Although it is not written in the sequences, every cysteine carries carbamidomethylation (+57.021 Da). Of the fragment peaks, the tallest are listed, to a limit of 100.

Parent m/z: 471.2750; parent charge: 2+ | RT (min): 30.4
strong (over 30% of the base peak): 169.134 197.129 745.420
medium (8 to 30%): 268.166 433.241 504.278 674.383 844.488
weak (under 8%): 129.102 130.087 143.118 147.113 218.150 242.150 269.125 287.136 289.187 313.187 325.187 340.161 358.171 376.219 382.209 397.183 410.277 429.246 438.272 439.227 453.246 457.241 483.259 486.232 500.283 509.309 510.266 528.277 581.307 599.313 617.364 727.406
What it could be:
1. PVAGIAGSAAK (99%)
Mods: none
Calculated mass: 940.5342 Da
Share of listed intensity explained: 92%
Bond coverage: 10 of 10
Source protein: GAS2-like protein 1 (GAS2L1, Q99501)
Location: 4-14
Stretches of unproven order: none
Annotation:
y(1)-H2O+ 129.102
y(1)-NH3+ 130.087
y(1)+ 147.113
a(2)+ 169.134
b(2)+ 197.129
y(2)+ 218.150
internal AGI 242.150
b(3)+ 268.166
internal AGSA 287.136
y(3)+ 289.187
internal AGIA 313.187
b(4)+ 325.187
y(4)+ 376.219
a(5)+ 410.277
y(5)+ 433.241
b(5)+ 438.272
y(6)+ 504.278
b(6)+ 509.309
y(7)+ 617.364
y(8)+ 674.383
y(9)-H2O+ 727.406
y(9)+ 745.420
y(10)+ 844.488

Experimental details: organism=Homo sapiens. Ion dissociation was performed by HCD.